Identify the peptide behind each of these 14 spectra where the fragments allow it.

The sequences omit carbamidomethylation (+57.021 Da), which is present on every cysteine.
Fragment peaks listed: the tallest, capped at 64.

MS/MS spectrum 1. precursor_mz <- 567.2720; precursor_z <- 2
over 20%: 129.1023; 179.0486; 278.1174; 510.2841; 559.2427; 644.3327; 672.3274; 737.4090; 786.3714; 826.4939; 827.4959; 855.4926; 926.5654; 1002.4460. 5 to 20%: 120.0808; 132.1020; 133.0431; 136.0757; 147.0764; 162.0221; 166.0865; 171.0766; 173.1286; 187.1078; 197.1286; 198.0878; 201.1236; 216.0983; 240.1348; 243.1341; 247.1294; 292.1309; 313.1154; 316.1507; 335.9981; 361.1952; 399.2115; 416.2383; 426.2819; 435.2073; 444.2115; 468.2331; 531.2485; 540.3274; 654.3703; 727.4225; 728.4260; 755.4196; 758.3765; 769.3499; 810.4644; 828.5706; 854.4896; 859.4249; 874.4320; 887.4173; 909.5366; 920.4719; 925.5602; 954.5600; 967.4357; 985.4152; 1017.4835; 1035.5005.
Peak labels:
132.1020 → y1
133.0431 → immonium C(cam)
247.1294 → y2
399.2115 → b3
435.2073 → b7-H2O^2
444.2115 → b7^2
531.2485 → a4
559.2427 → b4
644.3327 → a5
672.3274 → b5
758.3765 → a6
769.3499 → b6-NH3
786.3714 → b6
859.4249 → a7
887.4173 → b7
985.4152 → b8-NH3
1002.4460 → b8
First choice: RQNCINTDL (near certain, 99%)
Elemental formula: C44H76N16O17S | Matched intensity: 29% | Bond coverage: 6 of 8 | Observed mass: 1132.529 Da

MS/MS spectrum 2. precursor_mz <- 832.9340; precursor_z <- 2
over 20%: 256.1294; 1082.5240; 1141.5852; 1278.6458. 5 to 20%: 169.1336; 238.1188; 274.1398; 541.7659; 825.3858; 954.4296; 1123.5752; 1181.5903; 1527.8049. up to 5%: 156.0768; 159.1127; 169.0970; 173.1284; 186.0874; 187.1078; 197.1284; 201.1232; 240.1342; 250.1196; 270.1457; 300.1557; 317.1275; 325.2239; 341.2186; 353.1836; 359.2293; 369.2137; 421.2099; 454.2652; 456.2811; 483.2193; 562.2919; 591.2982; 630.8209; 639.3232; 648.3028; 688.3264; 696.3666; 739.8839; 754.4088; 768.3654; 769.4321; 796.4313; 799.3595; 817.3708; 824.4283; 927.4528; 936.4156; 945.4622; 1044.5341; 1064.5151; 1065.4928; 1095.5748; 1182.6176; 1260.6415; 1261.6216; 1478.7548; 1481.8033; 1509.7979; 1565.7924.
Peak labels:
156.0768 → y1
159.1127 → a2
169.0970 → b2-H2O
169.1336 → int. PV-CO
173.1284 → int. SL-CO
187.1078 → b2
197.1284 → int. PV
201.1232 → int. SL
256.1294 → b3-H2O
274.1398 → b3
325.2239 → int. PVK
369.2137 → b4-H2O
454.2652 → int. PVKE
483.2193 → y4
541.7659 → y9^2
591.2982 → y10^2
630.8209 → y11-H2O^2
639.3232 → y5
696.3666 → y12^2
739.8839 → y13^2
768.3654 → y6
824.4283 → prec-NH3^2
825.3858 → y7
936.4156 → y8-H2O
954.4296 → y8
1064.5151 → y9-H2O
1065.4928 → y9-NH3
1082.5240 → y9
1181.5903 → y10
1260.6415 → y11-H2O
1261.6216 → y11-NH3
1278.6458 → y11
1478.7548 → y13
1481.8033 → a14
1509.7979 → b14
1565.7924 → y14
First choice: VSSLPVKEGERPTEH (near certain, 99%)
Elemental formula: C71H117N21O25 | Matched intensity: 74% | Bond coverage: 12 of 14 | Observed mass: 1663.853 Da

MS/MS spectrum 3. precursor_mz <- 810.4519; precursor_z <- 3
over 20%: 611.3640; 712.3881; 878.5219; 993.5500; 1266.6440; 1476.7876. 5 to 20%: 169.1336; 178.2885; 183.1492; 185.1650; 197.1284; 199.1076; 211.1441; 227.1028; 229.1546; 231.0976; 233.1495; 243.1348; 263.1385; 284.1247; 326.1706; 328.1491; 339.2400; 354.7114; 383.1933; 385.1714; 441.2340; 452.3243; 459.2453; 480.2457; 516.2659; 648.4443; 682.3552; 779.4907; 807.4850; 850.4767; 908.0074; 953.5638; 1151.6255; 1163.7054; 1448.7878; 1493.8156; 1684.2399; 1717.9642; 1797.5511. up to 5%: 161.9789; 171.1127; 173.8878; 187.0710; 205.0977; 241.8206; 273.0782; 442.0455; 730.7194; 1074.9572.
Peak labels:
169.1336 → int. PV-CO
171.1127 → b2
183.1492 → int. PI-CO
187.0710 → int. AD
197.1284 → int. PV
199.1076 → int. PE-CO
211.1441 → int. PI
227.1028 → int. PE
231.0976 → int. ET
233.1495 → y2
284.1247 → int. GPE
326.1706 → int. DPI
328.1491 → int. PET
339.2400 → int. PIK
354.7114 → b7^2
383.1933 → int. PVAD
385.1714 → int. GPET
441.2340 → y4-H2O
452.3243 → int. PIKI
459.2453 → y4
480.2457 → int. PVGPE
516.2659 → y5
611.3640 → b6
648.4443 → int. PIKIPV
682.3552 → b14^2
712.3881 → y7
779.4907 → a8
807.4850 → b8
850.4767 → b17-H2O^2
878.5219 → b9
908.0074 → b18^2
953.5638 → y9
993.5500 → b10
1151.6255 → b12
1163.7054 → y11
1266.6440 → b13
1448.7878 → a15
1476.7876 → b15
1717.9642 → b17
First choice: GLVRGQPVADTGDPIKIPVGPETL (near certain, 99%)
Elemental formula: C108H181N29O34 | Matched intensity: 87% | Bond coverage: 15 of 23 | Observed mass: 2428.334 Da

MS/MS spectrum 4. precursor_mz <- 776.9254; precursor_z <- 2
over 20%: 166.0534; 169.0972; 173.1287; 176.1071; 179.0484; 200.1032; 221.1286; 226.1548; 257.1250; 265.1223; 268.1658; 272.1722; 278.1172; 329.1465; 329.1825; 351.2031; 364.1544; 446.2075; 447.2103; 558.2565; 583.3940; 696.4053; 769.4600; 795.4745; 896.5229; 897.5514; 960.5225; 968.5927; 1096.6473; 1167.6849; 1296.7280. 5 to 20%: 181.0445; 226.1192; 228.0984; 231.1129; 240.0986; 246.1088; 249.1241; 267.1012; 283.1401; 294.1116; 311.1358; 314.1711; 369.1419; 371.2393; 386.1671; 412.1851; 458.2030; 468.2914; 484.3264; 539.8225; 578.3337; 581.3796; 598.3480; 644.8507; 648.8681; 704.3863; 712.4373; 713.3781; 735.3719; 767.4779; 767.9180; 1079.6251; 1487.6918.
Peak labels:
240.0986 → b3-NH3
257.1250 → b3
272.1722 → y2
311.1358 → int. AQE-H2O
329.1465 → int. AQE
369.1419 → b4-NH3
371.2393 → y3
386.1671 → b4
484.3264 → y4
539.8225 → y10-H2O^2
583.3940 → y5
648.8681 → y12^2
704.3863 → y13-NH3^2
712.4373 → y6
767.9180 → prec-H2O^2
769.4600 → y7
897.5514 → y8
968.5927 → y9
1079.6251 → y10-NH3
1096.6473 → y10
1167.6849 → y11
1296.7280 → y12
First choice: GAQEAQAKGEVIVPR (near certain, 99%)
Elemental formula: C66H113N21O22 | Matched intensity: 40% | Bond coverage: 11 of 14 | Observed mass: 1551.836 Da

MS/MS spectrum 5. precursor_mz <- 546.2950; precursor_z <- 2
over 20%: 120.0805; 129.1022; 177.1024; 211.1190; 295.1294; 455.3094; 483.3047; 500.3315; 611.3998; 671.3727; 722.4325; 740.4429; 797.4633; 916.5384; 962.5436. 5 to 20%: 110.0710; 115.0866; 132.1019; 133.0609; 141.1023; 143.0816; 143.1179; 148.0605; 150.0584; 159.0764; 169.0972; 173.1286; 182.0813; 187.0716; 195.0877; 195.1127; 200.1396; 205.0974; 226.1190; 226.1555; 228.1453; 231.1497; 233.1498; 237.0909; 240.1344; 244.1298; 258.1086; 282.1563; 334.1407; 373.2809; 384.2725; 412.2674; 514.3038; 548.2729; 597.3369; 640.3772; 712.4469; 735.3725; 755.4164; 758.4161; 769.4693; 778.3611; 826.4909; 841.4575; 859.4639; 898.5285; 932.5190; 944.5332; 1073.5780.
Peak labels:
120.0805 → immonium F
148.0605 → y1
211.1190 → b2-NH3
228.1453 → b2
233.1498 → b5-H2O^2
282.1563 → b3-NH3
295.1294 → y2
334.1407 → y3-H2O
384.2725 → a4
412.2674 → b4
455.3094 → a5
483.3047 → b5
611.3998 → b6
712.4469 → a7
722.4325 → b7-H2O
740.4429 → b7
769.4693 → a8
797.4633 → b8
916.5384 → a9
944.5332 → b9
First choice: ARAIAKEGFE (near certain, 99%)
Elemental formula: C48H78N14O15 | Matched intensity: 49% | Bond coverage: 7 of 9 | Observed mass: 1090.575 Da

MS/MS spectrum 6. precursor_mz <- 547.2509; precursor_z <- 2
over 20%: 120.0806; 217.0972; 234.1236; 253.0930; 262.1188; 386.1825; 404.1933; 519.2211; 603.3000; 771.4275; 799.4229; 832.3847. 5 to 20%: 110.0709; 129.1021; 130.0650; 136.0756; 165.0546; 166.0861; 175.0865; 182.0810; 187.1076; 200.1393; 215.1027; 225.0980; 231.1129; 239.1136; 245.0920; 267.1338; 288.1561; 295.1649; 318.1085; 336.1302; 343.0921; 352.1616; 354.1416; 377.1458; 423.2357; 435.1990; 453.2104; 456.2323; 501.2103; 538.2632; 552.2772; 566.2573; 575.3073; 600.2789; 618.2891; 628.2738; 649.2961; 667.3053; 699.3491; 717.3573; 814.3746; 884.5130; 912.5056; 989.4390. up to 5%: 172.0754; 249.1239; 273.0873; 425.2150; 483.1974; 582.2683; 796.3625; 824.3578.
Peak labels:
110.0709 → immonium H
120.0806 → immonium F
166.0861 → y1
187.1076 → int. DV-CO
215.1027 → int. DV
225.0980 → int. DH-CO
234.1236 → a2
239.1136 → int. HT
245.0920 → b2-NH3
249.1239 → y2-H2O
253.0930 → int. DH
262.1188 → b2
267.1338 → y2
336.1302 → int. DHT-H2O
352.1616 → int. VDH
354.1416 → int. DHT
377.1458 → b3
386.1825 → y3-H2O
404.1933 → y3
453.2104 → int. VDHT
501.2103 → y4-H2O
519.2211 → y4
600.2789 → y5-H2O
618.2891 → y5
699.3491 → y6-H2O
717.3573 → y6
814.3746 → y7-H2O
832.3847 → y7
First choice: NFDVVDHTF (near certain, 99%)
Elemental formula: C50H68N12O16 | Matched intensity: 58% | Bond coverage: 7 of 8 | Observed mass: 1092.487 Da

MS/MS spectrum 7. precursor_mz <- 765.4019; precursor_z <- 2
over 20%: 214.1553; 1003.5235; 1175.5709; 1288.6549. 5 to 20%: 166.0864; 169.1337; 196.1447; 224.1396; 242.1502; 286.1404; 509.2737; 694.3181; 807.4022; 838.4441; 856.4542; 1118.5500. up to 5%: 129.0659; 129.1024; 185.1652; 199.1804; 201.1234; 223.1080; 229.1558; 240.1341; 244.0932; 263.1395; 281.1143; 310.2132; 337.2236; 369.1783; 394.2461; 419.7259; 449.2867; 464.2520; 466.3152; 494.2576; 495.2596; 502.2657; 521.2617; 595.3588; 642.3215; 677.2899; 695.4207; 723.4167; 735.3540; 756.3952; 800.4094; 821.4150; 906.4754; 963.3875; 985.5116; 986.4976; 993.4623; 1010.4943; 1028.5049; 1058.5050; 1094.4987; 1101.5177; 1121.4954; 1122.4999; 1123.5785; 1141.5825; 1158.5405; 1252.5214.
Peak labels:
166.0864 → y1
214.1553 → a2
224.1396 → b2-H2O
242.1502 → b2
244.0932 → int. QD
281.1143 → y2
286.1404 → int. IGD
310.2132 → int. PVL
337.2236 → b3-H2O
369.1783 → int. GDPV
394.2461 → b4-H2O
466.3152 → int. PVLR
502.2657 → y8^2
509.2737 → b5-H2O
595.3588 → int. PVLRE
677.2899 → y5-NH3
694.3181 → y5
723.4167 → int. PVLREQ
756.3952 → prec-H2O^2
807.4022 → y6
906.4754 → y7
985.5116 → y8-H2O
986.4976 → y8-NH3
1003.5235 → y8
1101.5177 → y9-NH3
1118.5500 → y9
1158.5405 → y10-NH3
1175.5709 → y10
1288.6549 → y11
First choice: QIIGDPVLREQDF (near certain, 99%)
Elemental formula: C68H108N18O22 | Matched intensity: 71% | Bond coverage: 9 of 12 | Observed mass: 1528.789 Da

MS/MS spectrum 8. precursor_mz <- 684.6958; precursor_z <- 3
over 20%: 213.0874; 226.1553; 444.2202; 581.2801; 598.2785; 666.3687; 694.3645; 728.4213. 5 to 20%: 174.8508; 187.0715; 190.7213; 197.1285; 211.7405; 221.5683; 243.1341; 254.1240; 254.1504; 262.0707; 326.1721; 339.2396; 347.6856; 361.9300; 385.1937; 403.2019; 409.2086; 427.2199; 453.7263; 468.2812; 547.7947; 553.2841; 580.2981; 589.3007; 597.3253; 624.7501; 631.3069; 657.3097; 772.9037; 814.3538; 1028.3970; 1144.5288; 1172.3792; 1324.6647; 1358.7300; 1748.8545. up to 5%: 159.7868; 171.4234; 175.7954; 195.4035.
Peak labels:
187.0715 → int. AD
213.0874 → int. PD
226.1553 → int. PK
243.1341 → y2-H2O
326.1721 → int. IPD
339.2396 → int. PKI
347.6856 → b6^2
427.2199 → int. PDLT
444.2202 → b4
453.7263 → b8^2
468.2812 → int. PKIE
553.2841 → a5
580.2981 → b11-H2O^2
581.2801 → b5
589.3007 → b11^2
597.3253 → int. PKIEE
631.3069 → int. PDLTGF
666.3687 → a6
694.3645 → b6
728.4213 → y6
1324.6647 → b12
1358.7300 → y12
First choice: TRADHIPDLTGFPKIEEL (very likely, 90%)
Elemental formula: C92H146N24O29 | Matched intensity: 70% | Bond coverage: 6 of 17 | Observed mass: 2051.066 Da

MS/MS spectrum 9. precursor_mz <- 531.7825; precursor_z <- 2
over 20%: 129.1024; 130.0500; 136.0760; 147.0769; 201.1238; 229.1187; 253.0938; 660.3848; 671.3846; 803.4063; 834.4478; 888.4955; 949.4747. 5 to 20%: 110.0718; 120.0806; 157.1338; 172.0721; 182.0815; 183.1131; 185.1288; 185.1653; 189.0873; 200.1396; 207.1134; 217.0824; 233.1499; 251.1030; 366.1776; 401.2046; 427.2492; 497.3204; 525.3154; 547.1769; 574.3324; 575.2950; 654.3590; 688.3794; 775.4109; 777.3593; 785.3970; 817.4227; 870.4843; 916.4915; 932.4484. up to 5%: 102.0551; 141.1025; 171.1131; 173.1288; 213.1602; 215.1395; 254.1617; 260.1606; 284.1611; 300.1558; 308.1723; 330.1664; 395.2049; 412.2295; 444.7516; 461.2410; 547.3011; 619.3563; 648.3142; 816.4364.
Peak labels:
130.0500 → y1-NH3
136.0760 → immonium Y
147.0769 → y1
201.1238 → a2
229.1187 → b2
254.1617 → int. PR
260.1606 → y2
330.1664 → y3-NH3
401.2046 → y4-NH3
412.2295 → int. PRAS
525.3154 → int. PRASI
574.3324 → y5
654.3590 → y6-NH3
671.3846 → y6
775.4109 → a7
785.3970 → b7-H2O
803.4063 → b7
816.4364 → y7-H2O
817.4227 → y7-NH3
834.4478 → y7
888.4955 → a8
916.4915 → b8
932.4484 → y8-NH3
949.4747 → y8
First choice: IDYPRASIQ (near certain, 99%)
Elemental formula: C47H75N13O15 | Matched intensity: 65% | Bond coverage: 6 of 8 | Observed mass: 1061.550 Da

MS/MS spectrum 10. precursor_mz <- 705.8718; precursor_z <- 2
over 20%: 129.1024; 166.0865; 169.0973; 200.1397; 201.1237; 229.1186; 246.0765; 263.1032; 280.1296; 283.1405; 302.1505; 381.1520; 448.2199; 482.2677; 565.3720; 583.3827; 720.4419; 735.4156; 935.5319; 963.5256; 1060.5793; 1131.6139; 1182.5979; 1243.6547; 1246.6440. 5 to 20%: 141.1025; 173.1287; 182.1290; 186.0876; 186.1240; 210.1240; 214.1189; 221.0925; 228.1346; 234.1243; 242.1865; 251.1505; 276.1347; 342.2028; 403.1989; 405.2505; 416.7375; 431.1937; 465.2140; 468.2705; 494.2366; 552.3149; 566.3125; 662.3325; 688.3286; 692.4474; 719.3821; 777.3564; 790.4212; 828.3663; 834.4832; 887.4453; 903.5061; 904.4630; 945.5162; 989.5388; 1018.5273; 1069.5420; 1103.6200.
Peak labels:
141.1025 → int. PA-CO
166.0865 → y1
169.0973 → int. PA
186.0876 → int. AN
201.1237 → a2
229.1186 → b2
242.1865 → int. IK
251.1505 → int. LH
263.1032 → y2-NH3
280.1296 → y2
283.1405 → int. PAN
342.2028 → b3
381.1520 → int. HGGE
431.1937 → y4-NH3
448.2199 → y4
482.2677 → b9^2
565.3720 → b5-H2O
566.3125 → b11^2
583.3827 → b5
692.4474 → a6
720.4419 → b6
828.3663 → y8
834.4832 → b8
935.5319 → a9
945.5162 → b9-H2O
963.5256 → b9
1060.5793 → b10
1069.5420 → y10
1103.6200 → a11
1131.6139 → b11
First choice: DLIKLHGGEPANF (toss-up, 50%) / DIIKLHGGEPANF (toss-up, 50%)
The sequence fits with Ile and with Leu.
Observed mass: 1409.729 Da

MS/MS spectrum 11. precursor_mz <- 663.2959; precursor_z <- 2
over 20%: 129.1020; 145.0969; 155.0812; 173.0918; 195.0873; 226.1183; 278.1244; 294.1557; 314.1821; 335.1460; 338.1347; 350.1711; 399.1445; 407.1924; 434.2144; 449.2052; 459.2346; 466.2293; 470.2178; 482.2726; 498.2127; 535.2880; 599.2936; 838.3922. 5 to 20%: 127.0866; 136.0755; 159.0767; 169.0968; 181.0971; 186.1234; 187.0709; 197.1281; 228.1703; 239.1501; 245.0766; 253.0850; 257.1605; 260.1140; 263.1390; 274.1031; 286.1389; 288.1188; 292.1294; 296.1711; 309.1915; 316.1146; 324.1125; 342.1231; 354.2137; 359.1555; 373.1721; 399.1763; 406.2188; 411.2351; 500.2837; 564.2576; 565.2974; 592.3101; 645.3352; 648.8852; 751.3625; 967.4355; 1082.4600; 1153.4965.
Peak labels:
145.0969 → a2
155.0812 → b2-H2O
173.0918 → b2
226.1183 → b3-H2O
274.1031 → int. ESG
286.1389 → int. GEV
288.1188 → int. TAD
316.1146 → int. ADE
338.1347 → y2
359.1555 → b4
373.1721 → int. SGEV
449.2052 → y3-NH3
466.2293 → y3
565.2974 → y4
751.3625 → y6
838.3922 → y7
967.4355 → y8
1082.4600 → y9
1153.4965 → y10
First choice: ATADESGEVKTW[Dioxidation] (very likely, 90%)
Elemental formula: C55H84N14O24 | Matched intensity: 29% | Bond coverage: 8 of 11 | Observed mass: 1324.577 Da

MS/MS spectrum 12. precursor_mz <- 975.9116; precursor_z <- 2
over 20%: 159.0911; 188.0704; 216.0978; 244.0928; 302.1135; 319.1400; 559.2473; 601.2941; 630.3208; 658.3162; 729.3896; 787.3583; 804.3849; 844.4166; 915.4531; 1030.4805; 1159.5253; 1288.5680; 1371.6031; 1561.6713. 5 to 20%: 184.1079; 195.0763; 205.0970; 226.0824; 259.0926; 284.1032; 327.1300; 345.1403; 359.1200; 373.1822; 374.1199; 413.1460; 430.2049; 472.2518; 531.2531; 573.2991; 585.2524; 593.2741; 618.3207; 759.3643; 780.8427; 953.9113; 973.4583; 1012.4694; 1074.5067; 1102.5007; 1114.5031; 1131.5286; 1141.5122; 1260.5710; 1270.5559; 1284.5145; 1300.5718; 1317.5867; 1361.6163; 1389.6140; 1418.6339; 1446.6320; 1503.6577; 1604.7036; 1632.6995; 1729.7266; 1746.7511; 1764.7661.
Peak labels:
159.0911 → immonium W
205.0970 → y1
216.0978 → int. TN
226.0824 → int. NE-H2O
244.0928 → int. NE
259.0926 → int. EE
302.1135 → y2-NH3
319.1400 → y2
327.1300 → int. ETN-H2O
345.1403 → int. ETN
373.1822 → int. SRE
374.1199 → int. DEE
430.2049 → b4
472.2518 → int. SREV
531.2531 → a5
559.2473 → b5
630.3208 → a6
658.3162 → b6
759.3643 → a7
787.3583 → b7
915.4531 → b8
1012.4694 → b9-H2O
1030.4805 → b9
1131.5286 → a10
1141.5122 → b10-H2O
1159.5253 → b10
1260.5710 → a11
1270.5559 → b11-H2O
1288.5680 → b11
1361.6163 → a12
1371.6031 → b12-H2O
1389.6140 → b12
1503.6577 → b13
1604.7036 → a14
1632.6995 → b14
1729.7266 → b15-NH3
1746.7511 → b15
1764.7661 → y14
First choice: ADSREVEKDEETNENW (very likely, 90%)
Elemental formula: C79H119N23O35 | Matched intensity: 69% | Bond coverage: 13 of 15 | Observed mass: 1949.809 Da

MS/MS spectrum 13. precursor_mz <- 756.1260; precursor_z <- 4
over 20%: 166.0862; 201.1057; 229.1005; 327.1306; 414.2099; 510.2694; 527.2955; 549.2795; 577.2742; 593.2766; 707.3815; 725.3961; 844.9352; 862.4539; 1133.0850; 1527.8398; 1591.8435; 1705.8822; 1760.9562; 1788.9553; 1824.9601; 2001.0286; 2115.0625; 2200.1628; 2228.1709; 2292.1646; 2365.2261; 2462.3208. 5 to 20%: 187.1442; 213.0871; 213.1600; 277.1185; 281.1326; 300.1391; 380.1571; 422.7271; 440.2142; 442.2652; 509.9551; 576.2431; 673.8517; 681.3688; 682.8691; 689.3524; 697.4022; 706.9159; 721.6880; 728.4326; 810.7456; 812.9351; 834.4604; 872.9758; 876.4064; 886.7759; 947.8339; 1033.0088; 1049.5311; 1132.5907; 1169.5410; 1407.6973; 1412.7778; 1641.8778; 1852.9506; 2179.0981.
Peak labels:
166.0862 → y1
201.1057 → int. PM-CO
213.0871 → int. PD
229.1005 → int. PM
277.1185 → y2-NH3
300.1391 → int. PMA
327.1306 → int. PDN
414.2099 → b4
422.7271 → b8-H2O^2
440.2142 → int. PDNL
510.2694 → b5-NH3
527.2955 → b5
577.2742 → int. PDNLH
593.2766 → y5
673.8517 → b12-NH3^2
697.4022 → a7
707.3815 → b7-H2O
725.3961 → b7
834.4604 → a8
844.9352 → b15-NH3^2
862.4539 → b8
1169.5410 → y10
1527.8398 → b14-CH4SO
1591.8435 → b14
1641.8778 → b15-CH4SO
1705.8822 → b15
1788.9553 → b16-CH4SO
1824.9601 → a16
1852.9506 → b16
2001.0286 → b18-CH4SO
2115.0625 → b19-CH4SO
2228.1709 → b20-CH4SO
2292.1646 → b20
2365.2261 → b21-CH4SO
First choice: ARADLPTHVVRM[Oxidation]LDNFPDNLHPMAQF (very likely, 90%)
Elemental formula: C133H205N39O38S2 | Matched intensity: 65% | Bond coverage: 10 of 25 | Observed mass: 3020.475 Da

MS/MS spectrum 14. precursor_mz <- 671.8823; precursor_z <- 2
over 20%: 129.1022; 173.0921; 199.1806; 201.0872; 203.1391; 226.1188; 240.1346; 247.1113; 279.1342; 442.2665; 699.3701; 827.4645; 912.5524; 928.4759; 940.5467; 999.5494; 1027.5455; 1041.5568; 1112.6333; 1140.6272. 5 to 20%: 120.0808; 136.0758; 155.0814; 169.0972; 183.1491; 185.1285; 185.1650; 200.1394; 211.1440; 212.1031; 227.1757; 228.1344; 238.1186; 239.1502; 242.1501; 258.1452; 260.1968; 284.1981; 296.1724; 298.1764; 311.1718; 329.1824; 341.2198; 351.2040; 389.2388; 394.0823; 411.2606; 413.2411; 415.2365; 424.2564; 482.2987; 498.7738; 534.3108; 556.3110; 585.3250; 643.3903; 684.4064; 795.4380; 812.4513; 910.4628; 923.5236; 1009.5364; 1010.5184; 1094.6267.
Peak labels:
173.0921 → a2
185.1285 → y2-H2O
201.0872 → b2
203.1391 → y2
311.1718 → b3-H2O
329.1824 → b3
424.2564 → b4-H2O
442.2665 → b4
556.3110 → b5
684.4064 → b6
795.4380 → b7-H2O
910.4628 → b8-H2O
928.4759 → b8
999.5494 → a9
1009.5364 → b9-H2O
1010.5184 → b9-NH3
1027.5455 → b9
1112.6333 → a10
1140.6272 → b10
First choice: AEKLNKEDVIIA (near certain, 99%)
Elemental formula: C59H103N15O20 | Matched intensity: 44% | Bond coverage: 8 of 11 | Observed mass: 1341.750 Da

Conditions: The sample analysed here came from Caenorhabditis elegans. Meiotic nuclei isolated from young adults; anti-HA immunoprecipitation of SYP-4::HA, SDS-PAGE, in-gel trypsin or chymotrypsin digestion; nanoLC C18 (HSS T3) coupled to Orbitrap Fusion Lumos, positive mode, data-dependent MS/MS; Mascot search with phospho (STY). The digesting enzyme was chymotrypsin.